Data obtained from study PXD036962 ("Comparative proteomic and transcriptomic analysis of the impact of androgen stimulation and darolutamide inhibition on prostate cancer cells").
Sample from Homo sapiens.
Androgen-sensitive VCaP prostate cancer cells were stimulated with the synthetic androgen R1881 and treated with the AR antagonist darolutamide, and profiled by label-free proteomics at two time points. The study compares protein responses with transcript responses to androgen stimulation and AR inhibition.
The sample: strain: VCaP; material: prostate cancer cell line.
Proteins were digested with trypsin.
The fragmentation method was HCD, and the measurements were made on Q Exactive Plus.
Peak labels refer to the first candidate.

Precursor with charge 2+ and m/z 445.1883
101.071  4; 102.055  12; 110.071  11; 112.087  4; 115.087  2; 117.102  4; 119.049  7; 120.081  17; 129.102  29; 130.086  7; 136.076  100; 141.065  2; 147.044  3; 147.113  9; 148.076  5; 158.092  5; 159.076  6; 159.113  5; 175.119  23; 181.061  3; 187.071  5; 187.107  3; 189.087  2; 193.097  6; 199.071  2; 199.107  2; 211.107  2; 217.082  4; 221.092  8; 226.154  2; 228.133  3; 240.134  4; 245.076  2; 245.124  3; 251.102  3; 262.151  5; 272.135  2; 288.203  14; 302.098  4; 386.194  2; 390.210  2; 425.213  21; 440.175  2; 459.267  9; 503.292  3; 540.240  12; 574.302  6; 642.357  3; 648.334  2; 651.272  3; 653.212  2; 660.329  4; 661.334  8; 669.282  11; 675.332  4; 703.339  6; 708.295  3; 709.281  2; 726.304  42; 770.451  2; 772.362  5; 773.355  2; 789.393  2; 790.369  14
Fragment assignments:
- 175.12: y1 +R
- 262.15: y2 +S
- 425.21: y3 +Y
- 540.24: y4 +D
- 669.28: y5 +E
- 726.30: y6 +G
- 221.09: b2 +YG
- 158.09: y1-NH3
- 245.12: y2-NH3
- 651.27: y5-H2O
- 708.30: y6-H2O
- 709.28: y6-NH3
- 193.10: a2
- 159.08: internal GE-CO
- 187.07: internal GE
- 217.08: internal ED-CO
- 245.08: internal ED
- 251.10: internal YS
- 302.10: internal GED
- 102.06: immonium E
- 112.09: immonium R-NH3
- 136.08: immonium Y
Best match: YGEDYSR
Conf.: confident
Runners-up: none in contention
Mods: none
Precursor error: +0.8 ppm
Cleavages seen: 6 of 6
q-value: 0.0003
Protein's organism: Homo sapiens
Precursor neutral mass: 888.362 Da